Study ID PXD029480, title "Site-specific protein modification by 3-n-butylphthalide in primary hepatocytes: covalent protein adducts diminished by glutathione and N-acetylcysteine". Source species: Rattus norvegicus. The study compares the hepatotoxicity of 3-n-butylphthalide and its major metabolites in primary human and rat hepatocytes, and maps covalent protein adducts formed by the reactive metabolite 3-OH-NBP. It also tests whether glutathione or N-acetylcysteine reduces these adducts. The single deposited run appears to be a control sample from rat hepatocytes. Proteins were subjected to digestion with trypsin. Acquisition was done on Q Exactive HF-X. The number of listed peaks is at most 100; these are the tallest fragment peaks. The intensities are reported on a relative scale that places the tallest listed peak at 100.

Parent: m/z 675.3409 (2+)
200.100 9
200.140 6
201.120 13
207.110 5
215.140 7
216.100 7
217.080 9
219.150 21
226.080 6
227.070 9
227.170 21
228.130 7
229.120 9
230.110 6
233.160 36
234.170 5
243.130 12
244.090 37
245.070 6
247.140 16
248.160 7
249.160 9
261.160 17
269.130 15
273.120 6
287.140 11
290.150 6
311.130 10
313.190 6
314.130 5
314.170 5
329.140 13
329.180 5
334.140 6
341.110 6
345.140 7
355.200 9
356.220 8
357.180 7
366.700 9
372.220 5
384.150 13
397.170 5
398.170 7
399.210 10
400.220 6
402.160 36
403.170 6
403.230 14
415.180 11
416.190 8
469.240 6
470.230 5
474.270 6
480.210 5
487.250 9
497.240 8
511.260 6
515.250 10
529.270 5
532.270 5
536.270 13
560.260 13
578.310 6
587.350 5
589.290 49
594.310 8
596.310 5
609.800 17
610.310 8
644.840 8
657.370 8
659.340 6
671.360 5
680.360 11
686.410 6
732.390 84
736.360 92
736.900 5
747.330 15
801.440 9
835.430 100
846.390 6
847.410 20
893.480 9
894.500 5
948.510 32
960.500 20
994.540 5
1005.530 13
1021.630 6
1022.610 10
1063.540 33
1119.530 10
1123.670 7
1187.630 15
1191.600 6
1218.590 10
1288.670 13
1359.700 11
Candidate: GTQDIVFGEIDR, 99%
Chemical formula: C58H92N16O21
Precursor error: +3.7 ppm
Intensity explained: 35%
Bonds covered: 9 of 11
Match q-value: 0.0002
Precursor neutral mass: 1348.667 Da
Ion assignments: 290.150 y2 | 403.230 y3 | 532.270 y4 | 589.290 y5 | 736.360 y6 | 835.430 y7 | 948.510 y8 | 1063.540 y9 | 1191.600 y10 | 596.310 y10^2 | 287.140 b3 | 402.160 b4 | 515.250 b5 | 273.120 y2-NH3 | 384.150 b4-H2O | 497.240 b5-H2O | 487.250 a5 | 334.140 internal-FGE | 345.140 internal-TQD | 415.180 internal-GEID